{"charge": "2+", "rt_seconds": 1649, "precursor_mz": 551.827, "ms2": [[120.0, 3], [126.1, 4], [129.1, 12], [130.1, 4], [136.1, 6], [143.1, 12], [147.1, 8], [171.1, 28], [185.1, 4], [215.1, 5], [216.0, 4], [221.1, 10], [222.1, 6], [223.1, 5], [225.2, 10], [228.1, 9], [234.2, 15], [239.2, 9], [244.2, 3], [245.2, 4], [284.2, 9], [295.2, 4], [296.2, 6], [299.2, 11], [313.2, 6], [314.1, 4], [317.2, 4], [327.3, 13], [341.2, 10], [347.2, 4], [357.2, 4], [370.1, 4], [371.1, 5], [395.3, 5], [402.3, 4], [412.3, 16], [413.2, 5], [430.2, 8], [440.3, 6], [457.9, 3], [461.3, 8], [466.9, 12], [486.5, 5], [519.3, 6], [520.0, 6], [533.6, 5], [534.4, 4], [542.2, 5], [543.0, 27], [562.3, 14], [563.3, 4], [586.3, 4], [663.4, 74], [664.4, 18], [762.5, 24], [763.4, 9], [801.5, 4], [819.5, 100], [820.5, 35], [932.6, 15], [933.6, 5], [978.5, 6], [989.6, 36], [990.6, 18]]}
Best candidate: LGLGVTTNISK
Confidence in the match: very high, 99%
Not ruled out: nothing close
Backbone bonds with an ion: 10 of 10; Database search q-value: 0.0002; Order not shown by the fragments: none
Fragment assignments: y1 147.1 | y2 234.2 | y3 347.2 | y4 461.3 | y5 562.3 | y6 663.4 | y7 762.5 | y8 819.5 | y9 932.6 | y9^2 466.9 | y10 989.6 | b2 171.1 | b3 284.2 | b4 341.2 | b5 440.3 | y1-H2O 129.1 | y8-H2O 801.5 | a2 143.1 | a4 313.2 | a5 412.3 | parent-H2O^2 543.0 | y5 13C 563.3 | y6 13C 664.4 | y7 13C 763.4 | y8 13C 820.5 | y9 13C 933.6 | y10 13C 990.6

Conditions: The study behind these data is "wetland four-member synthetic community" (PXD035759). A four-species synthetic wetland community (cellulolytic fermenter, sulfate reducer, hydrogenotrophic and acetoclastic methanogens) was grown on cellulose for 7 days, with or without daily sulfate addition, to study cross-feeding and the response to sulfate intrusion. Conditions of this sample: organism: Ruminiclostridium cellulolyticum + Desulfovibrio vulgaris + Methanospirillum hungatei + Methanosaeta concilii; strain: H10 + Hildenborough + JF-1 + GP6; material: cells (quad-culture cell pellet); medium: modified VM medium with 10 g/L cellulose. The digestion used trypsin. Peptides were fragmented with HCD and the spectra were recorded on LTQ Orbitrap Elite. Fragment masses are of low resolution, good to about 0.5 m/z.